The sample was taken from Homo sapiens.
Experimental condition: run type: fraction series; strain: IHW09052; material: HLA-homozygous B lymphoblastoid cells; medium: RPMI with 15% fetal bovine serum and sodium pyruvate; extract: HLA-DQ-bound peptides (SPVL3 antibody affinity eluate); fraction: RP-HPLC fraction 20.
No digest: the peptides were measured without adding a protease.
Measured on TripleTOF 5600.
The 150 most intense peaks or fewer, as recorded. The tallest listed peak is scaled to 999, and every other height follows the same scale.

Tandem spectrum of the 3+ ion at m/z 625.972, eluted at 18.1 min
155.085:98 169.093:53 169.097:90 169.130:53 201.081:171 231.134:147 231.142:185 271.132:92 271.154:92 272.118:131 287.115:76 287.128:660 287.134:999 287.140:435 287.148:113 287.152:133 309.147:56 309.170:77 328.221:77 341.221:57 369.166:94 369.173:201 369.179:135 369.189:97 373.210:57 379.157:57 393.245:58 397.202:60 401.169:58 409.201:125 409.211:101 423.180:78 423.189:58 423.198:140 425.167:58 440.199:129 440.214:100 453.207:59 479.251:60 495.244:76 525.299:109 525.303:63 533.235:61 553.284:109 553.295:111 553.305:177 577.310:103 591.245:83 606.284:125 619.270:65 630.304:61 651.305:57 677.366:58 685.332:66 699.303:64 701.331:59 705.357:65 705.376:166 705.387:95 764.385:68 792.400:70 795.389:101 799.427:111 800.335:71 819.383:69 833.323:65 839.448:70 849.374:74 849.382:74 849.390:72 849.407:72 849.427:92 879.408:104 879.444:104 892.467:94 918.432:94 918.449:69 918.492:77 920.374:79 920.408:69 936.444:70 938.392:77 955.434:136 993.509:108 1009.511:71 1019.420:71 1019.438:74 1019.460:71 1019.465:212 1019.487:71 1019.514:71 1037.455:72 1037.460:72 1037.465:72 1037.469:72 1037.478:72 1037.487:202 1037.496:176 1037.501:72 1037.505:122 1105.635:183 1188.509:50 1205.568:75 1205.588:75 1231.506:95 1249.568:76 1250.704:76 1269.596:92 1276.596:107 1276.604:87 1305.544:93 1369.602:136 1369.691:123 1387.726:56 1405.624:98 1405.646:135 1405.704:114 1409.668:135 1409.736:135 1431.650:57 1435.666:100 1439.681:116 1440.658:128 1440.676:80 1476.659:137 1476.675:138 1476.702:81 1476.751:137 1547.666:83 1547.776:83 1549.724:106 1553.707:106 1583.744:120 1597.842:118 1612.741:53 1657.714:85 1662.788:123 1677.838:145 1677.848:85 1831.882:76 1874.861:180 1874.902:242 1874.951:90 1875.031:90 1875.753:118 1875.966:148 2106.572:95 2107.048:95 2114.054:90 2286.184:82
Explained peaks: 287.13 (y4+) | 409.21 (b4+) | 705.36 (b7+ +PAQ) | 792.40 (b8+ +S) | 849.43 (b9+ +G) | 936.44 (b10+ +S) | 1037.49 (b11+ +T) | 1205.59 (b13+ +PA) | 1276.60 (b14+ +A) | 1405.65 (b15+ +E) | 1476.70 (b16+ +A) | 1009.51 (y12-H2O+) | 1662.79 (y19-NH3+) | 918.43 (b10-H2O+) | 1019.47 (b11-H2O+) | 677.37 (a7+)
Proposed sequence: VPPDPAQSGSTPAAEALPGGG
Probability: 0.90
Explained intensity: 16%
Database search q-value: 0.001
Source protein: Integral membrane protein DGCR2/IDD (DGCR2, P98153)
Protein positions: 519-539
Species: Homo sapiens
Order not fixed by the main ion series: V1-D4, P5-Q7, P12-A13, P18-G21